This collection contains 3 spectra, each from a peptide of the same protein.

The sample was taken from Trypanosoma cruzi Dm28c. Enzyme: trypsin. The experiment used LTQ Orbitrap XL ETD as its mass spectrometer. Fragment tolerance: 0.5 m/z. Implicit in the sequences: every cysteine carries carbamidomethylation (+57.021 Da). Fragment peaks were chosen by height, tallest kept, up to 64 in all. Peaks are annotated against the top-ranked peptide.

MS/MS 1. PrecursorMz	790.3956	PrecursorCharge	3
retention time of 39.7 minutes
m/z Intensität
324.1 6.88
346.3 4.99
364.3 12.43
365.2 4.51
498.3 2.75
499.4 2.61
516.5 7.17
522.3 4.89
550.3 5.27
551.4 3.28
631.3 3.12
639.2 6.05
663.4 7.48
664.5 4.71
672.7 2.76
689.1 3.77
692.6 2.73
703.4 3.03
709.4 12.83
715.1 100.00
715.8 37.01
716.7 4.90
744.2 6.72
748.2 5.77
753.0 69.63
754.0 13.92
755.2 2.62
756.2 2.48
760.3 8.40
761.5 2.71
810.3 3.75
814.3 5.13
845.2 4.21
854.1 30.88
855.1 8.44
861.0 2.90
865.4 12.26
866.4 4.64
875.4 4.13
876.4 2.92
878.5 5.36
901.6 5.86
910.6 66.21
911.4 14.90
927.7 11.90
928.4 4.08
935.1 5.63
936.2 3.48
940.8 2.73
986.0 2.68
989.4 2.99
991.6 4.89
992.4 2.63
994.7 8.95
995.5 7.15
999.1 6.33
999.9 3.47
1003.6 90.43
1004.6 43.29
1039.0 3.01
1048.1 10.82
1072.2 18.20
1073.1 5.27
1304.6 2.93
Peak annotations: 346.3 is b3-H2O; 364.3 is b3; 498.3 is y4-H2O; 522.3 is a4; 550.3 is b4; 631.3 is y5; 663.4 is b5; 709.4 is y17-H2O+++ or y17-NH3+++; 715.1 is y17+++; 753.0 is y12++; 760.3 is y6; 761.5 is y6 13C; 854.1 is y14++; 865.4 is b7; 866.4 is b7 13C; 875.4 is y7; 876.4 is y7 13C; 910.6 is y15++; 927.7 is b15++; 991.6 is b16++; 994.7 is y16-H2O++; 1003.6 is y16++; 1004.6 is y8; 1048.1 is b17++; 1072.2 is y17++
Best match: LLHWISDNRETEDEDQLKK [confident]

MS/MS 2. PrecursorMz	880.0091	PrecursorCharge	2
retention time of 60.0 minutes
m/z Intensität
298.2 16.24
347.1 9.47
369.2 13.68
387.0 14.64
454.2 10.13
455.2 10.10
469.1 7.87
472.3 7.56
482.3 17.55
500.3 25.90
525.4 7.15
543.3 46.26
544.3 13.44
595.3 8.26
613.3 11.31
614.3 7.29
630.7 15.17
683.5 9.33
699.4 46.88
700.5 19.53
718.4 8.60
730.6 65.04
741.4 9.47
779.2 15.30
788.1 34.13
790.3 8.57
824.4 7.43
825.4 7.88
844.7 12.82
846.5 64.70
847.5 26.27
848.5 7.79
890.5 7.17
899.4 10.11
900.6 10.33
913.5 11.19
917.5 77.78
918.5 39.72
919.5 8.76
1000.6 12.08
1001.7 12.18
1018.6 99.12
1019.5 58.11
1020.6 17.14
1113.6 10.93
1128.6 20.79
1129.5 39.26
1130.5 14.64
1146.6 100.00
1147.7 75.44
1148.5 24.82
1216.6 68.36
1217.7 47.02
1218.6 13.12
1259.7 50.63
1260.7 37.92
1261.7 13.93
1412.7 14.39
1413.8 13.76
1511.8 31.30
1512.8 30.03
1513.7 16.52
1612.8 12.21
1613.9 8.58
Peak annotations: 347.1 is y3; 369.2 is b4-H2O; 387.0 is b4; 472.3 is a5; 482.3 is b5-H2O; 500.3 is b5; 525.4 is y5-H2O; 543.3 is y5; 544.3 is y5 13C; 595.3 is b6-H2O; 613.3 is b6; 630.7 is y11++; 699.4 is y6; 700.5 is y6 13C; 730.6 is y13++; 741.4 is b7; 788.1 is y14++; 824.4 is b8-H2O; 825.4 is b8-NH3; 844.7 is y15++; 846.5 is y7; 847.5 is y7 13C; 899.4 is y8-H2O; 900.6 is y8-NH3; 913.5 is b9; 917.5 is y8; 918.5 is y8 13C; 1000.6 is y9-H2O; 1018.6 is y9; 1019.5 is y9 13C; 1128.6 is y10-H2O; 1146.6 is y10; 1147.7 is y10 13C; 1216.6 is b11; 1217.7 is b11 13C; 1259.7 is y11; 1260.7 is y11 13C; 1412.7 is b13; 1413.8 is b13 13C; 1511.8 is b14; 1512.8 is b14 13C; 1612.8 is b15; 1613.9 is b15 13C
Best match: ALDSLIQTAFRPVVTK [confident]

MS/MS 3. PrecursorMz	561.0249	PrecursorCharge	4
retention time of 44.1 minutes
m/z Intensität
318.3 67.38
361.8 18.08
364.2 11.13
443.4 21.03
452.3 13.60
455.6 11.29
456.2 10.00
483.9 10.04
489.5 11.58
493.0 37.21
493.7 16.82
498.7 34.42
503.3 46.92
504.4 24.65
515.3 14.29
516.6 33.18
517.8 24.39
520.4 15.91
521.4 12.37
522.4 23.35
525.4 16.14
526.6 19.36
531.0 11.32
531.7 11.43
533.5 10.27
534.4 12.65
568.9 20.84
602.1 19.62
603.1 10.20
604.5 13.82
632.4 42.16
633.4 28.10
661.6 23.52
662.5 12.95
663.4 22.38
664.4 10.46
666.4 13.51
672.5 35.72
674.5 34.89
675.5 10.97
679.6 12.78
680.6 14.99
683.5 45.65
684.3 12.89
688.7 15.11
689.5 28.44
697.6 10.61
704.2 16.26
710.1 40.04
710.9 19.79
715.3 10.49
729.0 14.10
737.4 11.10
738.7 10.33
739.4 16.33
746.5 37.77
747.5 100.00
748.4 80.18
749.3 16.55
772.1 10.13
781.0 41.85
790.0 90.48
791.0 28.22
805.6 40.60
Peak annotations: 364.2 is b3; 503.3 is y4; 632.4 is y5; 663.4 is b5; 664.4 is b5 13C; 672.5 is y16+++; 683.5 is b11++; 710.1 is y17+++; 746.5 is y12++; 747.5 is y6; 790.0 is y13++; 805.6 is b13++
Best match: LLHWISDNRETEDEDQLK [confident]

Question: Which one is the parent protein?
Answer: Uncharacterized protein (TCDM_06825, V5BFQ6).

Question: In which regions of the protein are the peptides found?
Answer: ALDSLIQTAFRPVVTK (181-196), LLHWISDNRETEDEDQLK (197-214), LLHWISDNRETEDEDQLKK (197-215).

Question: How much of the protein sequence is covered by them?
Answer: The peptides cover 35 of the 562 residues, i.e. 6%.